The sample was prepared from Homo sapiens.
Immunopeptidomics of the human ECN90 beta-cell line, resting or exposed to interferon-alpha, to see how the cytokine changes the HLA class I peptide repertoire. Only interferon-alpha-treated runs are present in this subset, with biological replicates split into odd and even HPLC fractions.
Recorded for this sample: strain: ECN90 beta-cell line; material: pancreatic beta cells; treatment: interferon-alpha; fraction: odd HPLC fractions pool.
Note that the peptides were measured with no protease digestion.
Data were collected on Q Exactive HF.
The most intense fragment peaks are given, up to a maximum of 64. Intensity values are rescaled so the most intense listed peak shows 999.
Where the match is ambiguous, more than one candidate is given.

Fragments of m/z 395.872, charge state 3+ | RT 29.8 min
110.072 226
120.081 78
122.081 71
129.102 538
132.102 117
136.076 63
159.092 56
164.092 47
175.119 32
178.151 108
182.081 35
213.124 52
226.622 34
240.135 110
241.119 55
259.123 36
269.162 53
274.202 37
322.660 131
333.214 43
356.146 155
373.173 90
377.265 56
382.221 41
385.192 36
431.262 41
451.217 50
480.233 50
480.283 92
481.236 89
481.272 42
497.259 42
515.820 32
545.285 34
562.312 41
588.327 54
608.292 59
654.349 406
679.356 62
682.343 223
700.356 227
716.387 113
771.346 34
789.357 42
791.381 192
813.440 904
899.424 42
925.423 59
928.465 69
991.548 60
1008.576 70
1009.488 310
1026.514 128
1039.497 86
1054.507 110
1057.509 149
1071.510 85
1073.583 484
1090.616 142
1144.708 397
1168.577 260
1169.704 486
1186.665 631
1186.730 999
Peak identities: y(1) +L 132.10; y(2) +H 269.16; y(4) +RY 588.33; y(5) +Q 716.39; y(6) +P 813.44; y(7) +D 928.47; y(8) +E 1057.51; b(3) +KED 373.17; b(8) 1054.51; y(8)-H2O 1039.50; b(2)-H2O 240.14; b(2)-NH3 241.12; b(3)-NH3 356.15; a(8) 1026.51; internal-PQR 382.22; internal-PQRY 545.29; internal-PQRYH 682.34; imm. H 110.07; imm. Y 136.08
Proposed sequence: KEDPQRYHL
ID confidence: very strong
Calculated mass: 1184.5938 Da; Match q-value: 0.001; Order taken from the database: R6-Y7